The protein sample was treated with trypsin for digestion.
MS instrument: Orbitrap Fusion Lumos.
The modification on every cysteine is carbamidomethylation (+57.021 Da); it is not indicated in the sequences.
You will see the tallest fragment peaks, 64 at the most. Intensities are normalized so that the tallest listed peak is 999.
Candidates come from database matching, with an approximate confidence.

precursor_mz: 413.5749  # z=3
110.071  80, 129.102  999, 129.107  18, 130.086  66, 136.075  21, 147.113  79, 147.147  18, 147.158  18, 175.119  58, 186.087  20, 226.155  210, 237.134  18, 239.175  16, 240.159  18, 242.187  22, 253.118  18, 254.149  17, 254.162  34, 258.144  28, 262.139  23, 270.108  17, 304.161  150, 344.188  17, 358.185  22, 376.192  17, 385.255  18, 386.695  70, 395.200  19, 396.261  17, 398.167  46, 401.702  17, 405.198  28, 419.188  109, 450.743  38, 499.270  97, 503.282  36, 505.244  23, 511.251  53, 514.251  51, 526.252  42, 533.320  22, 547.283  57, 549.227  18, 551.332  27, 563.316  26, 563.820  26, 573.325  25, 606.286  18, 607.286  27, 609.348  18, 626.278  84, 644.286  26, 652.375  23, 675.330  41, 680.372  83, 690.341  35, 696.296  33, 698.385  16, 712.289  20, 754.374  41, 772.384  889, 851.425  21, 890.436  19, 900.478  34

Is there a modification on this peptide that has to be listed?
No, none to report.

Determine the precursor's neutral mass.
Computed: 1237.703 Da. Method: (m/z − 1.00728) × 3.

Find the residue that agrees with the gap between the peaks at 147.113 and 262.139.
The gap equals 115.026 and corresponds to aspartate (D), which has a residue mass of 115.027.

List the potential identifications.
LKPKPGDQIDK (firm)

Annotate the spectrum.
129.102: y1-H2O, 130.086: y1-NH3, 147.113: y1, 242.187: b2, 262.139: y2, 270.108: PGD internal, 386.695: y7++, 398.167: PGDQ internal, 450.743: y8++, 499.270: y9++, 503.282: y4, 511.251: PGDQI internal, 563.316: y10++, 563.820: y10++ iso1, 626.278: PGDQID internal, 675.330: y6, 754.374: y7-H2O, 772.384: y7, 900.478: y8